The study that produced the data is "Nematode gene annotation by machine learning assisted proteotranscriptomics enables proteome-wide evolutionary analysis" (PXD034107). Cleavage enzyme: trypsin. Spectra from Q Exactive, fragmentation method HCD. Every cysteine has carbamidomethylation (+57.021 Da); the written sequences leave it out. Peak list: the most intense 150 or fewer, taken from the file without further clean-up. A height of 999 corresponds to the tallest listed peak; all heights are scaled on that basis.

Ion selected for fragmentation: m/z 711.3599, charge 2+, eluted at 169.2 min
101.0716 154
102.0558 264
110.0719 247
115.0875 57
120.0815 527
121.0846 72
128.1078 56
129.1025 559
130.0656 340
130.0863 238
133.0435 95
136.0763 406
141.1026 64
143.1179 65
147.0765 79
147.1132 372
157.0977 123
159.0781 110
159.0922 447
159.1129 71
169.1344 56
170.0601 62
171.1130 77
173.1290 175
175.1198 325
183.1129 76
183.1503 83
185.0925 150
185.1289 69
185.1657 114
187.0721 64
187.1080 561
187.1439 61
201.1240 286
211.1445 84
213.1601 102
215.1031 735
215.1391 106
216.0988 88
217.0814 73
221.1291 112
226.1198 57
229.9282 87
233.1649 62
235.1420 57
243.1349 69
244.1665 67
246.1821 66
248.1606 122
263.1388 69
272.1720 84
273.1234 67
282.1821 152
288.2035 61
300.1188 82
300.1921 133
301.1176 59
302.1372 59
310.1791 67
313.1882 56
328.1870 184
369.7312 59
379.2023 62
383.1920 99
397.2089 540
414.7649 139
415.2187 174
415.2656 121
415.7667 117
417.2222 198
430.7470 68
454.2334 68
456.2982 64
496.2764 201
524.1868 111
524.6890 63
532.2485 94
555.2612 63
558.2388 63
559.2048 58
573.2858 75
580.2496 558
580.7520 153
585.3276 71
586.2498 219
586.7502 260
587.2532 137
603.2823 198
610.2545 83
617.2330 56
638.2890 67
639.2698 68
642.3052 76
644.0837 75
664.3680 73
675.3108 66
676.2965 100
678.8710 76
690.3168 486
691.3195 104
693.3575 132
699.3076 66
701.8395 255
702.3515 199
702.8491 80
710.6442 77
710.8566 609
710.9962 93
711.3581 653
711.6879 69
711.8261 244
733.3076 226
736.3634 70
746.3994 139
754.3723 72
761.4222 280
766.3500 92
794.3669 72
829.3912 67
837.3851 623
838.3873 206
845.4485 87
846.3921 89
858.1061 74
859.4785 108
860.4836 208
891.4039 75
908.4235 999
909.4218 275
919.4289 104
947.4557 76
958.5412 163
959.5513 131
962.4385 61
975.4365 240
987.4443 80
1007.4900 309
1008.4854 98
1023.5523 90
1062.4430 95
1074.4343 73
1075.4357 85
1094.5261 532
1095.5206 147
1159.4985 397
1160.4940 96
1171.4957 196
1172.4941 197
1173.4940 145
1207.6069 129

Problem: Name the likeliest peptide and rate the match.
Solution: DVLSVAFSADNRQ
Confidence: almost certain
Alternatives: nothing close

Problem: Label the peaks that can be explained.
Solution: 908.4235 is y8 | 215.1031 is b2 | 711.3581 is p++ | 837.3851 is y7 | 187.1080 is a2 | 397.2089 is b4-H2O | 1094.5261 is y10 | 120.0815 is immonium F | 690.3168 is y6 | 1007.4900 is y9 | 909.4218 is y8 M+1 | 838.3873 is y7 M+1 | 496.2764 is b5-H2O | 702.3515 is p-H2O++ | 417.2222 is y3 | 603.2823 is y5 | 328.1870 is b3 | 415.2187 is b4 | 101.0716 is immonium Q | 1095.5206 is y10 M+1 | 300.1921 is a3 | 1207.6069 is y11 | 691.3195 is y6 M+1 | 1008.4854 is y9 M+1 | 532.2485 is y4 | 702.8491 is p-H2O++ M+1 | 147.0765 is y1 | 891.4039 is y8-NH3 | 121.0846 is immonium F M+1 | 585.3276 is b6 | 310.1791 is b3-H2O